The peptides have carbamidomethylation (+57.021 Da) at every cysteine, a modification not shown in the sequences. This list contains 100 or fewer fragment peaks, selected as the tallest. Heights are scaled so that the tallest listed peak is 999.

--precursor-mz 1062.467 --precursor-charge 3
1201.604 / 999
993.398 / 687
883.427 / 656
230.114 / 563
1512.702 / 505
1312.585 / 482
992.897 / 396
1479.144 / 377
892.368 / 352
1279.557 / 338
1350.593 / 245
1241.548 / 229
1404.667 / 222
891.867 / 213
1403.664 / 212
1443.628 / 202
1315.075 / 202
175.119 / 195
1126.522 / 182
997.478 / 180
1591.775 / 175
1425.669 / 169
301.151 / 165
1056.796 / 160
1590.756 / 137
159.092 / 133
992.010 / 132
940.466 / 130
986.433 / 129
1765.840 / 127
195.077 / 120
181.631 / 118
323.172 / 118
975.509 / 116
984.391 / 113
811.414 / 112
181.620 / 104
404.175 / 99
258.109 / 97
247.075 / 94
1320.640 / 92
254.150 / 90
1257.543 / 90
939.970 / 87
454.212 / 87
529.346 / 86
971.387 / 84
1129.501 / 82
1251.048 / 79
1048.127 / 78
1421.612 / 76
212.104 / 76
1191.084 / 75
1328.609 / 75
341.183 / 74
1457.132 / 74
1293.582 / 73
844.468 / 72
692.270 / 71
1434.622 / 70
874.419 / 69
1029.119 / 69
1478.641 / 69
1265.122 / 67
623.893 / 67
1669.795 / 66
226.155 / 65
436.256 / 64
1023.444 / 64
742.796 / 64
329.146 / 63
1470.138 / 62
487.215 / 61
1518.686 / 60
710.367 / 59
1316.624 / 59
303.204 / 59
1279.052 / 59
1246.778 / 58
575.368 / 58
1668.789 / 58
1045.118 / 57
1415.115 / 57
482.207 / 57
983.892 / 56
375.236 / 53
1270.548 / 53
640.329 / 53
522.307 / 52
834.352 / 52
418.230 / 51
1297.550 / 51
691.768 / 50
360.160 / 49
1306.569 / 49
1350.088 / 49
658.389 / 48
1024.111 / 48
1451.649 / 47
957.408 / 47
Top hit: TQAGEAAGGWTGQETLADSDPEMWELLQR + a calcium ion in place of two protons (+37.947 Da) (site open)
Certainty: 40%
Alternatives: none of these - 60%
Neutral mass: 3184.379 Da
Explained peaks:
175.119 → y1
529.346 → y4
658.389 → y5
844.468 → y6
975.509 → y7
1201.604 → y9
1316.624 → y10
1403.664 → y11
1518.686 → y12
1279.052 → y22^2
1350.088 → y24^2
1478.641 → y27^2
230.114 → b2
301.151 → b3
487.215 → b5
1241.548 → y21-H2O^2
1270.548 → y22-NH3^2
1470.138 → y27-NH3^2
212.104 → b2-H2O
1056.796 → precursor-NH3^3
258.109 → internal-AGE
329.146 → internal-AGEA
159.092 → immonium W
1404.667 → y11 13C

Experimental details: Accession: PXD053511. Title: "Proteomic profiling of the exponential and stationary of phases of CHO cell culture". This one is from Cricetulus griseus. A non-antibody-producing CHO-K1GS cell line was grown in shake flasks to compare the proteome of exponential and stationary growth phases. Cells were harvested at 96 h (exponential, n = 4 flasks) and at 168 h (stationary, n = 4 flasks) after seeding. Sample details: strain: CHO-K1GS (non-antibody producing); material: cell pellet; medium: CD FortiCHO with 4 mM L-glutamine; treatment: cycloheximide before harvest; dose: 100 µg/ml for 5 min; time: 96 h (exponential phase). Proteins were subjected to digestion with trypsin. The fragmentation method was HCD, and the measurements were made on Orbitrap Eclipse.